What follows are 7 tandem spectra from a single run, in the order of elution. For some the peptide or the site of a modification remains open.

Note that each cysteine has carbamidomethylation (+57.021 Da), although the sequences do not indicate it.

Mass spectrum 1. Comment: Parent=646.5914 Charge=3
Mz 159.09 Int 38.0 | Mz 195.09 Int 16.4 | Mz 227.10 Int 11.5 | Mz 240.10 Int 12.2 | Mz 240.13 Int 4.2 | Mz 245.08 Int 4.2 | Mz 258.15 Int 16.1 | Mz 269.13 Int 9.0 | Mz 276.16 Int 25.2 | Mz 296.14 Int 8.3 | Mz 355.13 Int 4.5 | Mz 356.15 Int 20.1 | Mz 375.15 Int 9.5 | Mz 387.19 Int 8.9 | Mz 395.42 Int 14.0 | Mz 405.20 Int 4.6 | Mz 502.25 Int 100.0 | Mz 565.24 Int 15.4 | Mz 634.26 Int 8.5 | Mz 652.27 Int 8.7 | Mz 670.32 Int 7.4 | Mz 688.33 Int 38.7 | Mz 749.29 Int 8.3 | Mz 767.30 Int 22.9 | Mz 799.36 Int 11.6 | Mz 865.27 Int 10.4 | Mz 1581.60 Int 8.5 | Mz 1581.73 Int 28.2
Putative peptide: GHTAS[+79.9663]ESDEQQWPEEK, probability 0.75; GHTASES[+79.9663]DEQQWPEEK, probability 0.20
Localization is not certain.
Species: Homo sapiens
Interpreted peaks, taking the likeliest candidate:
- 159.09: Imm-W
- 195.09: b2
- 227.10: int PE
- 245.08: int DE
- 258.15: y2-H2O
- 276.16: y2
- 296.14: b3
- 356.15: int PEE
- 387.19: y3-H2O
- 405.20: y3
- 502.25: y4
- 565.24: b6-H3PO4
- 652.27: b7-H3PO4
- 670.32: y5-H2O
- 688.33: y5
- 799.36: y6-NH3
- 865.27: b8

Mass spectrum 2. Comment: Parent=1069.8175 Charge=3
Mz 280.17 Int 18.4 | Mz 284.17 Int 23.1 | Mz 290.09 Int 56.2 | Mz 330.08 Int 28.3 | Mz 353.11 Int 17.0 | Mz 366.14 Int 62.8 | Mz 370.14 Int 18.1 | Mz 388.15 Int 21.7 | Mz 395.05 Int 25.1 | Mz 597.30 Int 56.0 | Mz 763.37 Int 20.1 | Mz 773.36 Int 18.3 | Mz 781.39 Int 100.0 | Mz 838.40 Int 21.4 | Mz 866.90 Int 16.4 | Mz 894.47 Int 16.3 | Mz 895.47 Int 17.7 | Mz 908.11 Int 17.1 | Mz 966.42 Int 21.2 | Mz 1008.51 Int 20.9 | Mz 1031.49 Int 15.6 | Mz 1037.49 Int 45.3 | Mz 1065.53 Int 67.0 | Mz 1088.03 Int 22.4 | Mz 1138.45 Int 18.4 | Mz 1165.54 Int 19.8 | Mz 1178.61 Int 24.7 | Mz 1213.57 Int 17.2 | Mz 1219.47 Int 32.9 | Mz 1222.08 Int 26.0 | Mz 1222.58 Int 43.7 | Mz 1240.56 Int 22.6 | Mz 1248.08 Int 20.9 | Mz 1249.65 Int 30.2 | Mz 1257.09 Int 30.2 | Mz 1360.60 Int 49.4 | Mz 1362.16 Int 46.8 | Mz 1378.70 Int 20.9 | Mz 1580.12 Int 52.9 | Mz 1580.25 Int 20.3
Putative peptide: GGDSAPLS[+79.9663]PGDKEDASHQEALGNLPSPSEHK, probability 0.85
Precursor mass error: +4.8 ppm | Species: Homo sapiens
Interpreted peaks:
- 284.17: y2
- 370.14: b5-H2O
- 388.15: b5
- 597.30: y5
- 763.37: y7-H2O
- 781.39: y7
- 894.47: y8
- 895.47: y8 13C
- 966.42: b20-H3PO4++
- 1008.51: y9
- 1065.53: y10
- 1178.61: y11
- 1213.57: b25-H3PO4++
- 1222.08: y23++
- 1222.58: y23++ 13C
- 1249.65: y12
- 1257.09: b26-H3PO4++
- 1378.70: y13

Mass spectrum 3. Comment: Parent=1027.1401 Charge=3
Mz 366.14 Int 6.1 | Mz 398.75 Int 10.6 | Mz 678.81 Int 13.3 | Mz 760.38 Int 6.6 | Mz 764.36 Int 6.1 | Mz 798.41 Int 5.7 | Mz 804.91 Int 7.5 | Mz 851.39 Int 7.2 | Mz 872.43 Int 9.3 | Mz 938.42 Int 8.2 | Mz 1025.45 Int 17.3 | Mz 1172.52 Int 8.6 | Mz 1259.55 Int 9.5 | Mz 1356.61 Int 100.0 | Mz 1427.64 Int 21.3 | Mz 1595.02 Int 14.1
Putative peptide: SS[+79.9663]PKEELHPAAPSQLAPSFSSSSSSSSGPR, probability 0.45; S[+79.9663]SPKEELHPAAPSQLAPSFSSSSSSSSGPR, probability 0.30; SSPKEELHPAAPS[+79.9663]QLAPSFSSSSSSSSGPR, probability 0.10
Localization is not certain.
Species: Homo sapiens
Interpreted peaks, taking the likeliest candidate:
- 678.81: y14++
- 764.36: y8
- 851.39: y9
- 938.42: y10
- 1025.45: y11
- 1172.52: y12
- 1259.55: y13
- 1356.61: y14
- 1427.64: y15

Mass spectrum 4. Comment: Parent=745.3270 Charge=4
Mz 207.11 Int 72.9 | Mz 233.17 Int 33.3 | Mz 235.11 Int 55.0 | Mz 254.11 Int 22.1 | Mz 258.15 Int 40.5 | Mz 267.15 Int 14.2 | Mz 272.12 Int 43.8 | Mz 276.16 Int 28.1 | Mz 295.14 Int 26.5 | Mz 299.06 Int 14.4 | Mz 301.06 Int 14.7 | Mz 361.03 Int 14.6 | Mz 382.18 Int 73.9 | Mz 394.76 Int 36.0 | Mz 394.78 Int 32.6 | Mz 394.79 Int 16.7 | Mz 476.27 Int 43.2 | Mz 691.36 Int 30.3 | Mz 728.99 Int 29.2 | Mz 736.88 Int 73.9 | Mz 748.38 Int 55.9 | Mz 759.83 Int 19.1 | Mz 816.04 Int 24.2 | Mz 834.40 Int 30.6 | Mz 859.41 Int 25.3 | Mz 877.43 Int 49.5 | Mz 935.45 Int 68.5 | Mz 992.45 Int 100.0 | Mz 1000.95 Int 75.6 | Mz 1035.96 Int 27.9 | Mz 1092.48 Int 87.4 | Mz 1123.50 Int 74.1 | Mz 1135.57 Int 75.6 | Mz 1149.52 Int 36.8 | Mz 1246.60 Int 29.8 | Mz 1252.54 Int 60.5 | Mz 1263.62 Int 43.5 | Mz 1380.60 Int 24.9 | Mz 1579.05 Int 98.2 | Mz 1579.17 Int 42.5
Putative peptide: TTSFFLNS[+79.9663]PEKEHQEMDEGSQSLEK, probability 0.85
Precursor mass error: +3.4 ppm | Species: Homo sapiens
Interpreted peaks:
- 207.11: int SF-CO
- 235.11: int SF
- 258.15: y2-H2O
- 267.15: int FF-CO
- 272.12: b3-H2O
- 276.16: y2
- 295.14: int FF
- 382.18: int SFF
- 476.27: y4
- 691.36: y6
- 748.38: y7
- 859.41: y8-H2O
- 877.43: y8
- 992.45: y9
- 1000.95: y17++
- 1092.48: y19-H3PO4++
- 1123.50: y10
- 1252.54: y11
- 1380.60: y12

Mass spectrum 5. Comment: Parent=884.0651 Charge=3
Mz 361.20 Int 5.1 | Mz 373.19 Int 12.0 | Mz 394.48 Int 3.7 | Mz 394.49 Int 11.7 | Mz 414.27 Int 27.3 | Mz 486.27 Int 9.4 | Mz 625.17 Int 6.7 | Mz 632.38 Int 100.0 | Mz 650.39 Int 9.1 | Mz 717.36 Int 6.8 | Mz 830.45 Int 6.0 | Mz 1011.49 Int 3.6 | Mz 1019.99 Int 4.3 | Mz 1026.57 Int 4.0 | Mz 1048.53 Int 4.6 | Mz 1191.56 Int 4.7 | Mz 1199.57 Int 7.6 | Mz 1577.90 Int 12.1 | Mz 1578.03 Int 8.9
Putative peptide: S[+79.9663]TANKYQVFFFGT[+79.9663]HETAFLGPK, probability 0.20; GPPDFS[+79.9663]SDEEREPTPVLGSGAAAAGR, probability 0.10; S[+79.9663]TANKYQVFFFGTHET[+79.9663]AFLGPK, probability 0.10; ST[+79.9663]ANKYQVFFFGT[+79.9663]HETAFLGPK, probability 0.05
Interpreted peaks, taking the likeliest candidate:
- 414.27: y4
- 632.38: y6
- 717.36: y13-H3PO4++
- 1191.56: y20++

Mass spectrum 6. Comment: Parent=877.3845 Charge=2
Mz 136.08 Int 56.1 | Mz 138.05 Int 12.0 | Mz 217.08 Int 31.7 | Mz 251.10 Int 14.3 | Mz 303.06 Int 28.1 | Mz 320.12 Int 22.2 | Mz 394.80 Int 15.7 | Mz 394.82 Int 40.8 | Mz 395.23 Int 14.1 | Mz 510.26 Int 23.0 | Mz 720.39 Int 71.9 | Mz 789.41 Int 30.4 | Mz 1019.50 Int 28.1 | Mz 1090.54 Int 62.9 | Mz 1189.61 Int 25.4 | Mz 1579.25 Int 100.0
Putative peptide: YSSEVATES[+79.9663]PLDFTK, probability 0.95
Precursor mass error: +2.8 ppm | Species: Homo sapiens
Interpreted peaks:
- 136.08: Imm-Y
- 217.08: int SE
- 251.10: b2
- 320.12: b3-H2O
- 395.23: y3
- 510.26: y4
- 720.39: y6
- 789.41: y7-H3PO4
- 1019.50: y9-H3PO4
- 1090.54: y10-H3PO4
- 1189.61: y11-H3PO4

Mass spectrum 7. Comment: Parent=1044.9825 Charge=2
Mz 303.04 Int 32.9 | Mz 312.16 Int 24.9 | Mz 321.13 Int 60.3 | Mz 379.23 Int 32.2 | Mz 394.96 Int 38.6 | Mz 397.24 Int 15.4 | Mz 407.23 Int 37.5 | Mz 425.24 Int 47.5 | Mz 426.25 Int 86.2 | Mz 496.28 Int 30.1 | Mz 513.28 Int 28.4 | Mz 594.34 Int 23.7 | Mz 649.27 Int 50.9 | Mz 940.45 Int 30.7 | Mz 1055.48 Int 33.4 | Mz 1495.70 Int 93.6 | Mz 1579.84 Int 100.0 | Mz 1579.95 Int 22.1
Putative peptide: [-17.0265]-QISLAPETLDSSGDVS[+79.9663]PGPR, probability 0.65; [-17.0265]-QISLAPETLDSS[+79.9663]GDVSPGPR, probability 0.10; [-17.0265]-QISLAPETLDS[+79.9663]SGDVSPGPR, probability 0.10
Localization is not certain.
Species: Homo sapiens
Interpreted peaks, taking the likeliest candidate:
- 312.16: b3
- 397.24: a4
- 407.23: b4-H2O
- 425.24: b4
- 426.25: y4
- 496.28: b5
- 594.34: y6-H3PO4
- 940.45: y10-H3PO4
- 1055.48: y11-H3PO4
- 1495.70: y15-H3PO4

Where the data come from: Derived from Homo sapiens. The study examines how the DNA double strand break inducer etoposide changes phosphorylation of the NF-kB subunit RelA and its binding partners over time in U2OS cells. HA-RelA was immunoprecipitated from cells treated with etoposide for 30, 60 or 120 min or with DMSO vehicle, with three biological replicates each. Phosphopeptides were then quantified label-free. The sample: strain: U2OS; material: cells; genotype: stable HA-RelA expression; treatment: etoposide; dose: 50 µM; time: 30 min; medium: DMEM with 10% FBS; extract: anti-HA RelA immunoprecipitation, TiO2 phosphopeptide enrichment. Proteins were digested with trypsin. The instrument in this experiment was Q Exactive HF; ions were fragmented by HCD.